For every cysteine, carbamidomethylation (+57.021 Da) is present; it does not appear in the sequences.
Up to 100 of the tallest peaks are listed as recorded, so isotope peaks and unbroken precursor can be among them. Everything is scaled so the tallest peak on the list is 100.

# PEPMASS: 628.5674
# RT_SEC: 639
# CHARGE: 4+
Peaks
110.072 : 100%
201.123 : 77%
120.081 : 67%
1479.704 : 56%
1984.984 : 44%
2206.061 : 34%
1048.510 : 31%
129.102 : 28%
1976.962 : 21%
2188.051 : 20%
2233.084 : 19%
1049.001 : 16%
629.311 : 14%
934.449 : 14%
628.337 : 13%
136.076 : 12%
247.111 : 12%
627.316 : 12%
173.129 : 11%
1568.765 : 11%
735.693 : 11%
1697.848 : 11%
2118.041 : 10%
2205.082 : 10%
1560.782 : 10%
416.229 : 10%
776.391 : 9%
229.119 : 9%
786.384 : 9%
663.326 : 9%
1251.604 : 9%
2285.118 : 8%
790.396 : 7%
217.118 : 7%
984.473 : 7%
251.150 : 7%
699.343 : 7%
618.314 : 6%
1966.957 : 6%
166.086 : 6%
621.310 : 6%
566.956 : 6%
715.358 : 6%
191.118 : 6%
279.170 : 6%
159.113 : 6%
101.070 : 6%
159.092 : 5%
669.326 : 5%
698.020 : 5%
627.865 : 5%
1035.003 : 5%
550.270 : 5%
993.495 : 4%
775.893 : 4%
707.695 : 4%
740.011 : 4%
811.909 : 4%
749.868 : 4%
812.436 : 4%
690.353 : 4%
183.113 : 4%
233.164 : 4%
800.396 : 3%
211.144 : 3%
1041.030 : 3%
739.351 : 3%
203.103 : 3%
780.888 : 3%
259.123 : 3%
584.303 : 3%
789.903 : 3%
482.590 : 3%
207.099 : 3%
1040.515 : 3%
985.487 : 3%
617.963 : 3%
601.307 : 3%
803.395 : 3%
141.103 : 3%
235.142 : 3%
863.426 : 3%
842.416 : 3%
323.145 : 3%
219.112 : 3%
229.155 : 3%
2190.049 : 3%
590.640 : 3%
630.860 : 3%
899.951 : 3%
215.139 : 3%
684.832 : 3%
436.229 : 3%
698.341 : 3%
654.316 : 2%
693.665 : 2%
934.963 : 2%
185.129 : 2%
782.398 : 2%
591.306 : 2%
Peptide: DLSIRCGMDRFKVFANGQHLF, 99%
Chemical formula: C111H171N33O30S2
Calculated mass: 2510.2311 Da
Error: +3.7 ppm
Explained intensity: 47%
Protein: Galectin-4 (Lgals4, Q8K419)
Position in protein: 278-298
Protein's organism: Mus musculus
Neutral mass: 2510.240 Da
Interpreted peaks: H immonium at 110.072; a2 at 201.123; F immonium at 120.081; b12 at 1479.704; b18++ at 1048.510; b19 at 2233.084; a19 at 2205.082; b13-H2O at 1560.782; y3 at 416.229; b2 at 229.119; y7 at 786.384; b17++ at 984.473; internal HL at 251.150; b18+++ at 699.343; y1 at 166.086; y6 at 715.358; internal FA-CO at 191.118; y2 at 279.170; Q immonium at 101.070; b13-H2O++ at 780.888; b13++ at 789.903; y5 at 601.307; b14++ at 863.426; internal GQH at 323.145; internal FA at 219.112; internal GQHL at 436.229

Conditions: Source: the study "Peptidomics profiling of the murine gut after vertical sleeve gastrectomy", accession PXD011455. This one is from Mus musculus. The study asks whether raised plasma GLP-1 and PYY after bariatric surgery come from changes in gut hormone production. Peptides were profiled in stomach, intestinal regions and pancreas of mice after vertical sleeve gastrectomy or sham surgery. Conditions of this sample: extract: 80% acetonitrile supernatant, HLB solid phase extraction, reduced and alkylated peptides. Undigested sample; no protease applied. Analysis was carried out on Q Exactive.